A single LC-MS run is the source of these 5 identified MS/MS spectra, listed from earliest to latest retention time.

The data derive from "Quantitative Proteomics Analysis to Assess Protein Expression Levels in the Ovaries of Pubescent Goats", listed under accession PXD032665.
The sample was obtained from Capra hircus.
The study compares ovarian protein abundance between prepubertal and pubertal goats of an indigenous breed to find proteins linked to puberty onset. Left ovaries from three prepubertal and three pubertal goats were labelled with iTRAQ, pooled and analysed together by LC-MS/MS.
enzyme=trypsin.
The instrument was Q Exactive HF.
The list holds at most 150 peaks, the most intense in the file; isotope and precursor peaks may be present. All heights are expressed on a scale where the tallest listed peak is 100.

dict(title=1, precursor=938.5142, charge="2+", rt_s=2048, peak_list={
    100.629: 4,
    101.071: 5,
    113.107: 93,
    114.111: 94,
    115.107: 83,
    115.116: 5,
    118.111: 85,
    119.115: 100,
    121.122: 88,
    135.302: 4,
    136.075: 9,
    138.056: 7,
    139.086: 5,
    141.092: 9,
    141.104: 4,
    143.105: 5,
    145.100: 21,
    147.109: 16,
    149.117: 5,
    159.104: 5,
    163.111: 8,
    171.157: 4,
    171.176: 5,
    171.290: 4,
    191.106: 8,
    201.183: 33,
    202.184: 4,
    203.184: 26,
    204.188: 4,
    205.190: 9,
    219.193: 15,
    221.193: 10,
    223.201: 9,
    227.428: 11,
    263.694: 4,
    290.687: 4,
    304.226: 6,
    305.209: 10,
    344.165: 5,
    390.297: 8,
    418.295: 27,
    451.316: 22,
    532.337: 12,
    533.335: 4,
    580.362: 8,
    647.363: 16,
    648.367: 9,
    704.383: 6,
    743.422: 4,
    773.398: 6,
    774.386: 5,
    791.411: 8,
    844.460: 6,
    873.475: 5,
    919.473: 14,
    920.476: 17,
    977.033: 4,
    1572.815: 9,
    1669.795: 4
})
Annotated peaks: 101.07 is Q immonium | 113.11 is tag reporter | 114.11 is tag reporter | 115.11 is tag reporter | 115.12 is tag reporter | 118.11 is tag reporter | 119.12 is tag reporter | 121.12 is tag reporter | 136.08 is Y immonium | 305.21 is cleaved tag | 390.30 is a_1 | 418.30 is b_1 | 451.32 is y_1 | 532.34 is b_2 | 533.34 is b_2+i | 580.36 is y_2 | 647.36 is b_3 | 648.37 is b_3+i | 704.38 is b_4 | 743.42 is y_3 | 773.40 is b_5-18 | 774.39 is b_5-17 | 791.41 is b_5 | 844.46 is y_4 | 919.47 is b_6
Ranked matches: {"[iTRAQ8plex]-LNDGSQITYEK[iTRAQ8plex]": "99%"}
Bond coverage: 10 of 10 | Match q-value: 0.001 | From protein: Apoptosis-inducing factor 1, mitochondrial (AIFM1, A0A452DJR5) | Location: 245-255 | Protein's organism: Capra hircus | Measured neutral mass: 1875.014 Da

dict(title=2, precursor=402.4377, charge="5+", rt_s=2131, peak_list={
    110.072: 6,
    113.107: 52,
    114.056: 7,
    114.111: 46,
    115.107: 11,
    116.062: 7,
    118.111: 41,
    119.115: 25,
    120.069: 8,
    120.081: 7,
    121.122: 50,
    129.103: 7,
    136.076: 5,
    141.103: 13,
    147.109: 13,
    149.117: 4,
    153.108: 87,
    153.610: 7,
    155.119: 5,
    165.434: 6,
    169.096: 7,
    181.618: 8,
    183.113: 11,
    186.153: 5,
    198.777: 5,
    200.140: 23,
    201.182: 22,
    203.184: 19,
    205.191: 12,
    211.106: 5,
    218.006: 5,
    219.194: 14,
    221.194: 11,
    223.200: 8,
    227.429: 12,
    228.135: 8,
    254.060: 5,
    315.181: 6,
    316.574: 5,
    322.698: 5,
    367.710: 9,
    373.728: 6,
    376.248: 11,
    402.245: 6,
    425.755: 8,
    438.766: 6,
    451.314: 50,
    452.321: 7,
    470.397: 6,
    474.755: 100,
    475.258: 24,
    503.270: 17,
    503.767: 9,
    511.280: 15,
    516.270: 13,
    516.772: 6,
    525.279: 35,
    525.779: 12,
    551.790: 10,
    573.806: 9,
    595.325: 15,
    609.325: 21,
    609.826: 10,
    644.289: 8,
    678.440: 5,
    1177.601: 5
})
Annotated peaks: 113.11 is tag reporter | 114.11 is tag reporter | 115.11 is tag reporter | 118.11 is tag reporter | 119.12 is tag reporter | 121.12 is tag reporter | 367.71 is b_4^2 | 376.25 is b_1 | 451.31 is y_1 | 452.32 is y_1+i | 474.76 is b_6^2 | 475.26 is b_6^2+i | 516.27 is b_7-18^2 | 516.77 is b_7-18^2+i | 525.28 is b_7^2 | 525.78 is b_7^2+i | 573.81 is b_8^2 | 609.33 is b_9^2 | 609.83 is b_9^2+i | 678.44 is y_3
Ranked matches: {"[iTRAQ8plex]-ASDRVDTPALNLK[iTRAQ8plex]": "99%"}
Bond coverage: 8 of 12 | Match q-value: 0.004 | Measured neutral mass: 2007.152 Da

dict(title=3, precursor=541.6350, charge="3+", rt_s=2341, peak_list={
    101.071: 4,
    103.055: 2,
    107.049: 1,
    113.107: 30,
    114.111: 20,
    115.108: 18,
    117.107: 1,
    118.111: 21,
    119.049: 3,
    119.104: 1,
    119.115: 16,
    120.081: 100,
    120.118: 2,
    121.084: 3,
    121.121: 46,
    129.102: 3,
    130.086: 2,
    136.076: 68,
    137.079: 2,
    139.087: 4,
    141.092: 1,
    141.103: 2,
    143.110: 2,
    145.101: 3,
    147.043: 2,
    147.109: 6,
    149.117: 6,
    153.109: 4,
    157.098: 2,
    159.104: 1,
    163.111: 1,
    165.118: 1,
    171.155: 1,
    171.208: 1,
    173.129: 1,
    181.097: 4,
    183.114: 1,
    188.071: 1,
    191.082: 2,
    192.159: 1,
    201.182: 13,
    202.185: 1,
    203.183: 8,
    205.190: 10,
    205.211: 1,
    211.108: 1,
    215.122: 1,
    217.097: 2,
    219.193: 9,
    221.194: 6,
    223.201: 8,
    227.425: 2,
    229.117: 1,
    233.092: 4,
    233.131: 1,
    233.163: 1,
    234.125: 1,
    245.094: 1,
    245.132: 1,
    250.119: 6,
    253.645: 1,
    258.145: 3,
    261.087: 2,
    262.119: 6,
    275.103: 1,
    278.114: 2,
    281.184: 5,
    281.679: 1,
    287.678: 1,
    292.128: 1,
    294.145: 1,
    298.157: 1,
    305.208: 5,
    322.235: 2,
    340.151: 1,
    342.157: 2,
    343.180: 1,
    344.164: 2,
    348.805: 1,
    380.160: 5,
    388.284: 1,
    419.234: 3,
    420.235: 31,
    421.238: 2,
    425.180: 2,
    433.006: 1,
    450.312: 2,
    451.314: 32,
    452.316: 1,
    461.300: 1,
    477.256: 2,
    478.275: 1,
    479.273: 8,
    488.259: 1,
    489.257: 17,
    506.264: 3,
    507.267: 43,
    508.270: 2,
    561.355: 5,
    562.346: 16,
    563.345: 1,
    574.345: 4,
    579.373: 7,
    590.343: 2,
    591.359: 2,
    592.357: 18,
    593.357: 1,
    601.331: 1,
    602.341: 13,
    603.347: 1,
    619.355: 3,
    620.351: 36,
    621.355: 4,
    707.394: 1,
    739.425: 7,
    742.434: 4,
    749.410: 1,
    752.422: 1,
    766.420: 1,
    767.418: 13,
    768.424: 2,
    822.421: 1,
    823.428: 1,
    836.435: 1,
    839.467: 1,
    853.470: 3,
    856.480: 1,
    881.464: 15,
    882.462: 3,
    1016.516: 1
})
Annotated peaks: 101.07 is Q immonium | 113.11 is tag reporter | 114.11 is tag reporter | 115.11 is tag reporter | 117.11 is tag reporter | 118.11 is tag reporter | 119.10 is tag reporter | 119.12 is tag reporter | 120.12 is tag reporter | 121.12 is tag reporter | 136.08 is Y immonium | 137.08 is Y immonium+i | 250.12 is internal-NY-28 | 262.12 is internal-FN | 278.11 is internal-NY | 281.68 is y_2-17^2 | 292.13 is internal-YQ | 305.21 is cleaved tag | 420.24 is b_1 | 421.24 is b_1+i | 425.18 is internal-FNY | 451.31 is y_1 | 452.32 is y_1+i | 479.27 is a_2 | 489.26 is b_2-18 | 507.27 is b_2 | 508.27 is b_2+i | 562.35 is y_2-17 | 563.35 is y_2-17+i | 579.37 is y_2 | 592.36 is a_3 | 593.36 is a_3+i | 602.34 is y_7^2 | 620.35 is b_3 | 621.36 is b_3+i | 739.43 is a_4 | 742.43 is y_3 | 749.41 is b_4-18 | 767.42 is b_4 | 768.42 is b_4+i | 853.47 is a_5 | 856.48 is y_4 | 881.46 is b_5 | 882.46 is b_5+i
Ranked matches: {"[iTRAQ8plex]-DSLFNYQK[iTRAQ8plex]": "99%"}
Bond coverage: 7 of 7 | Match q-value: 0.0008 | Measured neutral mass: 1621.883 Da

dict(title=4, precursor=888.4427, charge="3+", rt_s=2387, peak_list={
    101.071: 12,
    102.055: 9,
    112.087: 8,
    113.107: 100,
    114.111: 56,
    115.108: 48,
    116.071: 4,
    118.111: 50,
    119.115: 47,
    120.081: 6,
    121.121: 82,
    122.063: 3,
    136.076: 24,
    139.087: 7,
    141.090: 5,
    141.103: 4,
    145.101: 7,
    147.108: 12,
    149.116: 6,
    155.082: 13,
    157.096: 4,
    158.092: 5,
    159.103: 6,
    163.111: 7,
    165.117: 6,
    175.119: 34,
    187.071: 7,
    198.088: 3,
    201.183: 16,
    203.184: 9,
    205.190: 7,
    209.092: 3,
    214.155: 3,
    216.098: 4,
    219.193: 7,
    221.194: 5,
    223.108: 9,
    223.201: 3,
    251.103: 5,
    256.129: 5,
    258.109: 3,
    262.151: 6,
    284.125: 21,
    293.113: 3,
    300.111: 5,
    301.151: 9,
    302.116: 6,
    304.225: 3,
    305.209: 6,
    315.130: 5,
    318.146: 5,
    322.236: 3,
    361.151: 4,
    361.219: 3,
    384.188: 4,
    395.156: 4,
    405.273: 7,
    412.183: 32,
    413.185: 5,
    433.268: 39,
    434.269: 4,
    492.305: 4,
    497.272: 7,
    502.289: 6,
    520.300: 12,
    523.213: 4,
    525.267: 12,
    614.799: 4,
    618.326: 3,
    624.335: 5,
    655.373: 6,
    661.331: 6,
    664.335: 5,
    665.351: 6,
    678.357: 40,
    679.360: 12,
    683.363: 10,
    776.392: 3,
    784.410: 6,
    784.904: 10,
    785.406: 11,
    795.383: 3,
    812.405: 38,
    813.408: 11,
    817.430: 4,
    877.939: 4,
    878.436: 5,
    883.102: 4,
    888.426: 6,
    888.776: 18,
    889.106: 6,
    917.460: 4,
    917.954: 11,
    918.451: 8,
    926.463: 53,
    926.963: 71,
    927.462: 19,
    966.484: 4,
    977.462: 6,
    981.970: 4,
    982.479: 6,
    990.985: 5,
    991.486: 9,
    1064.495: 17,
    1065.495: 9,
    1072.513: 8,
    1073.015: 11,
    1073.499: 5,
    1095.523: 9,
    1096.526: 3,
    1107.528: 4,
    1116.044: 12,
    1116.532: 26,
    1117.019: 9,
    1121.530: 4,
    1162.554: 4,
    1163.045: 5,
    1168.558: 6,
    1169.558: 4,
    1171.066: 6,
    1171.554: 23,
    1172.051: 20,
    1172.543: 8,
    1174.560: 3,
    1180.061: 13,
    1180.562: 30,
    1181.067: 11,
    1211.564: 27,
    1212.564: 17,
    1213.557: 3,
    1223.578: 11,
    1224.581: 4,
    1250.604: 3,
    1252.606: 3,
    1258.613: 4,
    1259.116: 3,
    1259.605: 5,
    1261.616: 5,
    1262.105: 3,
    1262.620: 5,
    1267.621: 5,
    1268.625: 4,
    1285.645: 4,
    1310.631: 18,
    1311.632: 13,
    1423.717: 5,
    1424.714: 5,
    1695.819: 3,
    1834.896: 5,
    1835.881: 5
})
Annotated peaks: 101.07 is Q immonium | 102.06 is E immonium | 112.09 is R-17 immonium | 113.11 is tag reporter | 114.11 is tag reporter | 115.11 is tag reporter | 118.11 is tag reporter | 119.12 is tag reporter | 121.12 is tag reporter | 136.08 is Y immonium | 155.08 is internal-PG | 158.09 is y_1-17 | 175.12 is y_1 | 187.07 is internal-GE | 223.11 is internal-SY-28 | 251.10 is internal-SY | 258.11 is internal-EQ | 262.15 is y_2 | 284.13 is internal-EPG | 293.11 is internal-YE | 315.13 is internal-GEQ | 318.15 is internal-PGY | 361.22 is y_3 | 405.27 is a_1 | 412.18 is internal-PGEQ | 413.19 is internal-PGEQ+i | 433.27 is b_1 | 434.27 is b_1+i | 492.31 is a_2 | 502.29 is b_2-18 | 520.30 is b_2 | 525.27 is internal-PGEQI | 614.80 is y_10^2 | 624.34 is internal-PGEQIV | 655.37 is a_3 | 661.33 is y_6-17 | 664.34 is y_11^2 | 665.35 is b_3-18 | 678.36 is y_6 | 679.36 is y_6+i | 683.36 is b_3 | 776.39 is y_13-17^2 | 784.41 is a_4 | 784.90 is y_13^2 | 785.41 is y_13^2+i | 795.38 is b_4-17 | 812.41 is b_4 | 813.41 is b_4+i | 817.43 is y_7-17 | 877.94 is y_15^2 | 878.44 is y_15^2+i | 917.46 is y_16-18^2 | 917.95 is y_16-17^2 | 918.45 is y_16-17^2+i | 926.46 is y_16^2 | 926.96 is y_16^2+i | 927.46 is y_16^2+2i | 966.48 is b_6 | 977.46 is y_8-17 | 981.97 is y_17-18^2 | 982.48 is y_17-17^2 | 990.99 is y_17^2 | 991.49 is y_17^2+i | 1064.50 is y_9-17 | 1065.50 is y_9-17+i | 1072.51 is y_18^2 | 1073.02 is y_18^2+i | 1095.52 is b_7 | 1096.53 is b_7+i | 1107.53 is y_19-17^2 | 1116.04 is y_19^2 | 1211.56 is y_10-17 | 1212.56 is y_10-17+i | 1213.56 is y_10-17+2i | 1223.58 is b_8 | 1224.58 is b_8+i | 1310.63 is y_11-17 | 1311.63 is y_11-17+i | 1423.72 is y_12-17 | 1424.71 is y_12-17+i | 1834.90 is y_16-17
Ranked matches: {"[iTRAQ8plex]-QSYEPGEQIVFSC[Carbamidomethyl]RPGYVSR": "99%"}
Bond coverage: 14 of 19 | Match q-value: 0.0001 | From protein: Beta-2-glycoprotein 1 (APOH, A0A452FXZ3) | Location: 39-58 | Protein's organism: Capra hircus | Measured neutral mass: 2662.306 Da

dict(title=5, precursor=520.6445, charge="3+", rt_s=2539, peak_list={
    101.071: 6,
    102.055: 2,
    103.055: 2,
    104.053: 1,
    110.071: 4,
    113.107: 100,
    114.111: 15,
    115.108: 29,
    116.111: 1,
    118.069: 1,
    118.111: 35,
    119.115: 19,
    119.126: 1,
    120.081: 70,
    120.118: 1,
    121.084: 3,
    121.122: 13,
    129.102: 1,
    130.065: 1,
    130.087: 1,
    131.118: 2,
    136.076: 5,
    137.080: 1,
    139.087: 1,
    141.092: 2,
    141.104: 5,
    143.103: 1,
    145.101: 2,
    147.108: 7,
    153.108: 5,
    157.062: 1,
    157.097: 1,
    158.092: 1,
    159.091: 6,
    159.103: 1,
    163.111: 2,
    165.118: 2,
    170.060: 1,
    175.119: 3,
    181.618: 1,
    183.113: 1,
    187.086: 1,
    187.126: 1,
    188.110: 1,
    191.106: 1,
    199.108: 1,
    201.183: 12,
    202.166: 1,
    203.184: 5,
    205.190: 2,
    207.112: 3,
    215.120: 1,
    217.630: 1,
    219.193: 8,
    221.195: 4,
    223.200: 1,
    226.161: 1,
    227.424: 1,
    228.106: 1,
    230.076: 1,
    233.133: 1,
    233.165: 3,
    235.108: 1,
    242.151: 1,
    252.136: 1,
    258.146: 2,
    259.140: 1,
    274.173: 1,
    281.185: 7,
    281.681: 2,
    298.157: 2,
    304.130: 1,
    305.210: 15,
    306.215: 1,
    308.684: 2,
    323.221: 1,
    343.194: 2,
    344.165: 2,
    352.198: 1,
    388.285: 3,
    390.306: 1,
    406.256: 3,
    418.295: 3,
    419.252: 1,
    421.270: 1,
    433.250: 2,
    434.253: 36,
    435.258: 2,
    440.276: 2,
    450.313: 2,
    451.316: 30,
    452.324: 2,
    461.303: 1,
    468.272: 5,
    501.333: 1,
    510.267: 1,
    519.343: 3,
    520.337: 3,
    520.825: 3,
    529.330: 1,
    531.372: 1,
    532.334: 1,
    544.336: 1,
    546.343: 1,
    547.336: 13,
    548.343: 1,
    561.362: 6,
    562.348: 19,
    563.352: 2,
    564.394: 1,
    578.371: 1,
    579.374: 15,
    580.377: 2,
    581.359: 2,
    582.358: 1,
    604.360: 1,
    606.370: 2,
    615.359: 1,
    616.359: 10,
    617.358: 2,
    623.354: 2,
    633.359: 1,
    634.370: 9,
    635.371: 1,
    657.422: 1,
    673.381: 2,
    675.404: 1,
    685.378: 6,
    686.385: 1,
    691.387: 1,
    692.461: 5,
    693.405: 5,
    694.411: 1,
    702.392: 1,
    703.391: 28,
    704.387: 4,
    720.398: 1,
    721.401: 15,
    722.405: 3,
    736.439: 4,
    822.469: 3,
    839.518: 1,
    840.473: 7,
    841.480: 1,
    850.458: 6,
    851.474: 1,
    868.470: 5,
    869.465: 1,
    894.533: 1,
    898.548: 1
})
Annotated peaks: 101.07 is Q immonium | 102.06 is E immonium | 113.11 is tag reporter | 114.11 is tag reporter | 115.11 is tag reporter | 116.11 is tag reporter | 118.11 is tag reporter | 119.12 is tag reporter | 120.12 is tag reporter | 121.12 is tag reporter | 207.11 is internal-SF-28 | 226.16 is y_1^2 | 235.11 is internal-SF | 242.15 is internal-IQ | 281.68 is y_2-17^2 | 305.21 is cleaved tag | 306.22 is cleaved tag+i | 406.26 is a_1 | 434.25 is b_1 | 435.26 is b_1+i | 451.32 is y_1 | 452.32 is y_1+i | 529.33 is b_2-18 | 547.34 is b_2 | 548.34 is b_2+i | 561.36 is y_2-18 | 562.35 is y_2-17 | 563.35 is y_2-17+i | 579.37 is y_2 | 580.38 is y_2+i | 606.37 is a_3 | 616.36 is b_3-18 | 617.36 is b_3-18+i | 634.37 is b_3 | 635.37 is b_3+i | 692.46 is y_3 | 693.41 is a_4 | 694.41 is a_4+i | 703.39 is b_4-18 | 721.40 is b_4 | 722.41 is b_4+i | 839.52 is y_4 | 840.47 is a_5 | 841.48 is a_5+i | 850.46 is b_5-18 | 868.47 is b_5 | 869.47 is b_5+i
Ranked matches: {"[iTRAQ8plex]-ELSSFIQK[iTRAQ8plex]": "99%"}
Bond coverage: 7 of 7 | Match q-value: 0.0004 | Measured neutral mass: 1558.912 Da